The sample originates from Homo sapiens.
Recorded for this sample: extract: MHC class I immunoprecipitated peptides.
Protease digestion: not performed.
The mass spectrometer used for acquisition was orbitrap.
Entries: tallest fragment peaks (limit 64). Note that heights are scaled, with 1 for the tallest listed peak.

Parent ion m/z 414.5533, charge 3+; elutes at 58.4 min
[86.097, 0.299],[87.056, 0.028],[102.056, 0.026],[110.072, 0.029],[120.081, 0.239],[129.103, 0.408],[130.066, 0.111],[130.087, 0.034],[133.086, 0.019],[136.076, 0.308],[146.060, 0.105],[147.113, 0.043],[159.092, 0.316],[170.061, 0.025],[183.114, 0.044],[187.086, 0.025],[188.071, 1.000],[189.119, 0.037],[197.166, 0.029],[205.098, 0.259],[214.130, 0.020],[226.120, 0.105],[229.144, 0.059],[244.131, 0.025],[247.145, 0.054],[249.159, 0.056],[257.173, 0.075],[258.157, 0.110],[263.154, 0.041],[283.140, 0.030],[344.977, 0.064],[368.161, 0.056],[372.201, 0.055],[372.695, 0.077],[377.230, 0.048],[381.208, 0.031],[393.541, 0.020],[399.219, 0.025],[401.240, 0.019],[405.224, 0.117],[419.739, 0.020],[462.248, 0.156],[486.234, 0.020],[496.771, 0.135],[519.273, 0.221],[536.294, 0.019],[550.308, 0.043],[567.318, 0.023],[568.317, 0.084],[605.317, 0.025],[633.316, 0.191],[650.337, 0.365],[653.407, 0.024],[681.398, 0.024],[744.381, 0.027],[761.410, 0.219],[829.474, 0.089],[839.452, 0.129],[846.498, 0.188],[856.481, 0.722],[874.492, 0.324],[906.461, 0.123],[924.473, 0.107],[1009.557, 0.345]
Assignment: RTFGGNKLYW, firm, 99%
Chemical formula: C59H84N16O14 | Calculated mass: 1240.6353 Da | Mass error: +2.2 ppm | Bond coverage: 8 of 9 | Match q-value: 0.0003 | Organism: Homo sapiens | Residues the ladder does not order: R1-T2
Ion assignments:
[86.097, 0.299] imm. L/I,[87.056, 0.028] imm. N,[102.056, 0.026] unassigned,[110.072, 0.029] unassigned,[120.081, 0.239] imm. F,[129.103, 0.408] unassigned,[130.066, 0.111] unassigned,[130.087, 0.034] unassigned,[133.086, 0.019] unassigned,[136.076, 0.308] imm. Y,[146.060, 0.105] unassigned,[147.113, 0.043] unassigned,[159.092, 0.316] imm. W,[170.061, 0.025] unassigned,[183.114, 0.044] unassigned,[187.086, 0.025] y(1)-H2O,[188.071, 1.000] unassigned,[189.119, 0.037] unassigned,[197.166, 0.029] unassigned,[205.098, 0.259] y(1),[214.130, 0.020] unassigned,[226.120, 0.105] unassigned,[229.144, 0.059] unassigned,[244.131, 0.025] unassigned,[247.145, 0.054] unassigned,[249.159, 0.056] unassigned,[257.173, 0.075] unassigned,[258.157, 0.110] b(2),[263.154, 0.041] unassigned,[283.140, 0.030] unassigned,[344.977, 0.064] unassigned,[368.161, 0.056] y(2),[372.201, 0.055] b(7)-H2O^2,[372.695, 0.077] b(7)-NH3^2,[377.230, 0.048] a(3),[381.208, 0.031] b(7)^2,[393.541, 0.020] unassigned,[399.219, 0.025] unassigned,[401.240, 0.019] unassigned,[405.224, 0.117] b(3),[419.739, 0.020] unassigned,[462.248, 0.156] b(4),[486.234, 0.020] unassigned,[496.771, 0.135] unassigned,[519.273, 0.221] b(5),[536.294, 0.019] unassigned,[550.308, 0.043] unassigned,[567.318, 0.023] unassigned,[568.317, 0.084] unassigned,[605.317, 0.025] a(6),[633.316, 0.191] b(6),[650.337, 0.365] unassigned,[653.407, 0.024] unassigned,[681.398, 0.024] unassigned,[744.381, 0.027] b(7)-NH3,[761.410, 0.219] b(7),[829.474, 0.089] unassigned,[839.452, 0.129] unassigned,[846.498, 0.188] a(8),[856.481, 0.722] b(8)-H2O,[874.492, 0.324] b(8),[906.461, 0.123] unassigned,[924.473, 0.107] unassigned,[1009.557, 0.345] unassigned